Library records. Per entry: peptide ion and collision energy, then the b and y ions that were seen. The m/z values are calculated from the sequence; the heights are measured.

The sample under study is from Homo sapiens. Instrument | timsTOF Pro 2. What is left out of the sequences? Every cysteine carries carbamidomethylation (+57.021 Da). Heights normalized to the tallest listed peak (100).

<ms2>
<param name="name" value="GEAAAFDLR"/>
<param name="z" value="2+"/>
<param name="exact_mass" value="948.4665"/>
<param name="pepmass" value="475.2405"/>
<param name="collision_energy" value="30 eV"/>
<m_z>258.1085 288.2030 403.2299 550.2984 621.3355 692.3726 763.4097 775.3621</m_z>
<rel>89 100 33 64 97 79 68 56</rel>
<ion>"b3" "y2" "y3" "y4" "y5" "y6" "y7" "b8"</ion>
</ms2>

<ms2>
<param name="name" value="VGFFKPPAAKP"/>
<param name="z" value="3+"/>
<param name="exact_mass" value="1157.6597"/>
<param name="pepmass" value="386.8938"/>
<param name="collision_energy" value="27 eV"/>
<m_z>290.6763 386.2398 451.2340 483.2926 580.3453 676.3817 708.4403 855.5087</m_z>
<rel>100 42 53 16 53 16 47 43</rel>
<ion>"y6²⁺" "y4" "b4" "y5" "y6" "b6" "y7" "y8"</ion>
</ms2>

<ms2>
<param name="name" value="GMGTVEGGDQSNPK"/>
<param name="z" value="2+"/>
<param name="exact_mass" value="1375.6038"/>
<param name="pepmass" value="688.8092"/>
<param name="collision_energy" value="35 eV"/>
<m_z>244.1656 347.1384 358.2085 445.2405 446.2068 573.2991 575.2494 688.3260 689.2923 745.3475 802.3690 804.3193 931.4116 1030.4800 1131.5277 1133.4528 1188.5491</m_z>
<rel>88 100 16 65 70 58 81 41 68 76 57 83 76 71 8 47 47</rel>
<ion>"y2" "b4" "y3" "y4" "b5" "y5" "b6" "y6" "b8" "y7" "y8" "b9" "y9" "y10" "y11" "b12" "y12"</ion>
</ms2>